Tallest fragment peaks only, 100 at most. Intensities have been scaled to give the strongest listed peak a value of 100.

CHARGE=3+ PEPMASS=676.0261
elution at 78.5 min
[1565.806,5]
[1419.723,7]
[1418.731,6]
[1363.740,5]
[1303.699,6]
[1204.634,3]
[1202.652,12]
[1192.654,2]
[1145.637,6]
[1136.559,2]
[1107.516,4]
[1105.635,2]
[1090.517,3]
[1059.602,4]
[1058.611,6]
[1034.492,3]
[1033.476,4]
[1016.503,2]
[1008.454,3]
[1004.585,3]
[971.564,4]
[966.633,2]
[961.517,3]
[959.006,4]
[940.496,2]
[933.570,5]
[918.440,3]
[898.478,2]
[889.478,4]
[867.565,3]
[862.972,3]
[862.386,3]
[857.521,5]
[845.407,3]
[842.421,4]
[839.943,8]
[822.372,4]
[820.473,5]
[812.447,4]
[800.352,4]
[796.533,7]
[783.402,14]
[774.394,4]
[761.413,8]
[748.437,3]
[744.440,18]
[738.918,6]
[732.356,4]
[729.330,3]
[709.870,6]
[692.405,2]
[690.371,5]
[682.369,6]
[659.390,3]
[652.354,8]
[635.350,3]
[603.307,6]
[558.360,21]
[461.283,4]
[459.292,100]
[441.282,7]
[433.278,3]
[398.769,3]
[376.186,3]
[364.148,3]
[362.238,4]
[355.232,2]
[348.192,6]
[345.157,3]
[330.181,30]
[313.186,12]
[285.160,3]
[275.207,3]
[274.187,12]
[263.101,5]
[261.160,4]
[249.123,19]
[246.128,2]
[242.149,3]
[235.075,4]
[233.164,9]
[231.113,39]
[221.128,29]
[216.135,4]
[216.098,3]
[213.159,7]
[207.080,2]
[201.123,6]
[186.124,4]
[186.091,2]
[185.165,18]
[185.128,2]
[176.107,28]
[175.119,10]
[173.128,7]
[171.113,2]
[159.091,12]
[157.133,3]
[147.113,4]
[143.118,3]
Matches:
1. FTVIFDTGSSNLWVPSKK - 99%
Mods: none
Monoisotopic mass: 2025.0571 Da
Precursor mass error: -0.3 ppm
Explained intensity: 66%
Cleavages seen: 16 of 17
Protein: Peptidase A1 domain-containing protein (100114169, A0A7M7G1X4)
Residues: 78-95
Taxon: Nasonia vitripennis
Observed mass: 2025.056 Da
Order not shown by the fragments: F1-T2
Fragment matches: 147.113: y1 | 275.207: y2 | 362.238: y3 | 459.292: y4 | 558.360: y5 | 744.440: y6 | 857.521: y7 | 971.564: y8 | 1058.611: y9 | 1145.637: y10 | 1202.652: y11 | 1303.699: y12 | 652.354: y12^2+ | 1418.731: y13 | 709.870: y13^2+ | 1565.806: y14 | 783.402: y14^2+ | 839.943: y15^2+ | 889.478: y16^2+ | 249.123: b2 | 348.192: b3 | 441.282: y4-H2O | 774.394: y14-H2O^2+ | 231.113: b2-H2O | 330.181: b3-H2O | 221.128: a2 | 173.128: int(TV-CO) | 185.165: int(VI-CO) | 201.123: int(TV) | 213.159: int(VI) | 216.135: int(SK) | 233.164: int(IF-CO) | 261.160: int(IF) | 263.101: int(FD) | 313.186: int(PSK) | 364.148: int(FDT) | 376.186: int(IFD) | 159.091: Imm-W | 1419.723: y13 M+1

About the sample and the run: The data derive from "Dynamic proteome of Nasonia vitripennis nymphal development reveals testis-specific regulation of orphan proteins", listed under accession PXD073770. The analysed material came from Nasonia vitripennis. The enzyme used for digestion was trypsin. Measured on Q Exactive HF.